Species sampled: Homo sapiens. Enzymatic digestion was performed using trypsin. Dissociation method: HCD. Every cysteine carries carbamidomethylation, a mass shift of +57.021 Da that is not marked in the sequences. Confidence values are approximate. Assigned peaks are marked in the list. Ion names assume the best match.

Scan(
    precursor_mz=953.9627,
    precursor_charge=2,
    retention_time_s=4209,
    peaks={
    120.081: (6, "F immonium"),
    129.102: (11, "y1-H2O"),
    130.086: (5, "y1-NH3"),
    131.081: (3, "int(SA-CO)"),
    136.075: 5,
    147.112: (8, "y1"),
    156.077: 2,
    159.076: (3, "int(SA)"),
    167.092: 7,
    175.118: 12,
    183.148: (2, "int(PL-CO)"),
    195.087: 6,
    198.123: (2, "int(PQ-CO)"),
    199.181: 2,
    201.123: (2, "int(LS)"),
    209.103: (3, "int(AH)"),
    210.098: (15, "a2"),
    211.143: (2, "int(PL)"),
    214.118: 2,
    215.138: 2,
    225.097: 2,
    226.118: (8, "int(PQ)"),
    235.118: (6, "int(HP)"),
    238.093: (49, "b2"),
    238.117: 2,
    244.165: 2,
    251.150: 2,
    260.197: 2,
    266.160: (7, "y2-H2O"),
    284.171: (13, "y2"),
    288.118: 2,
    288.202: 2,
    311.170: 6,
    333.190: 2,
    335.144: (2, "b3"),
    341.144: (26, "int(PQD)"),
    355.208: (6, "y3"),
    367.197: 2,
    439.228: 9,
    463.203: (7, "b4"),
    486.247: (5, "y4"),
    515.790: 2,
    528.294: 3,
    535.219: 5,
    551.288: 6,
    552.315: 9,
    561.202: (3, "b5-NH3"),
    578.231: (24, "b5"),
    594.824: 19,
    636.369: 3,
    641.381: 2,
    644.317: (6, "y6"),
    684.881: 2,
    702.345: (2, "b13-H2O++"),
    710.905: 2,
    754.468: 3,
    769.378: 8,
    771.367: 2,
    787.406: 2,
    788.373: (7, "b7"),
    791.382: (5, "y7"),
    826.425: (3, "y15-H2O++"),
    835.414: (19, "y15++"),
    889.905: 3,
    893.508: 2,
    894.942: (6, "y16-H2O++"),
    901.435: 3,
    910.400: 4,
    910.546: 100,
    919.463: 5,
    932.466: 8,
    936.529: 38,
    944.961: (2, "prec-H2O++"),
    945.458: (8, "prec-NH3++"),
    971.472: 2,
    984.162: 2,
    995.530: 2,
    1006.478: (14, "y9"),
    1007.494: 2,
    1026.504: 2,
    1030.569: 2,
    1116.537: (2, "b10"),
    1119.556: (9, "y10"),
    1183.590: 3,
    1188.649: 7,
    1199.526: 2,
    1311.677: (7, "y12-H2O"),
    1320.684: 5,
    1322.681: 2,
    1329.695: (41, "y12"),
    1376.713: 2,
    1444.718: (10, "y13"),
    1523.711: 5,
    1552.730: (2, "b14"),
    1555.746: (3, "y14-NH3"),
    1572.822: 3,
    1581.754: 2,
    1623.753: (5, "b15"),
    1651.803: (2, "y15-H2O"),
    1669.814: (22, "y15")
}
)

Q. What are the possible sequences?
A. (carb)-GHPQDPLLSQFSAMAHK (prob. 99%)